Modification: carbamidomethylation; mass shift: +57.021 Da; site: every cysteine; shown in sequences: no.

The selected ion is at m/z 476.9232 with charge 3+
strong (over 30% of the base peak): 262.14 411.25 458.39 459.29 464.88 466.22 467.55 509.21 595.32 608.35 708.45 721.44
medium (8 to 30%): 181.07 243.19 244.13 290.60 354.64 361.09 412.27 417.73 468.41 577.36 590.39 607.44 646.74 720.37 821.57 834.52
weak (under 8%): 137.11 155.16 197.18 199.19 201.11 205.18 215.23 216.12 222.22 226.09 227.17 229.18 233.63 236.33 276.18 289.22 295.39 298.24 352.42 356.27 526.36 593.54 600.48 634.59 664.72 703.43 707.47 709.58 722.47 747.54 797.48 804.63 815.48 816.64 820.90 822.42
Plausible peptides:
1) MQSFVKIIDGYK, 80%
Neutral mass: 1427.748 Da
Identified fragments:
m/z 595.32: y5
m/z 708.45: y6
m/z 354.64: y6^2
m/z 721.44: b6
m/z 361.09: b6^2
m/z 834.52: b7
m/z 417.73: b7^2
m/z 577.36: y5-H2O
m/z 243.19: b2-NH3
m/z 703.43: b6-H2O
m/z 709.58: y6+i
m/z 722.47: b6+i

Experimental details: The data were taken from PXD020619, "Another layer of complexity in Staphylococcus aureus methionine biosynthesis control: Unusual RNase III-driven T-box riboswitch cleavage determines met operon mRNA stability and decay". The material is from Staphylococcus aureus subsp. aureus str. Newman. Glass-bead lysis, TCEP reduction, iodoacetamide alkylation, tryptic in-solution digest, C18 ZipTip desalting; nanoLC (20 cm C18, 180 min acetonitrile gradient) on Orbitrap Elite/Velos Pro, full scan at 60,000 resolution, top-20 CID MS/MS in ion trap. Experimental condition: strain: Newman; material: cells; medium: chemically defined medium without methionine; treatment: methionine addition after methionine deprivation; dose: 10 mM methionine. Digestion: trypsin. Fragment masses are of low resolution, good to about 0.5 m/z.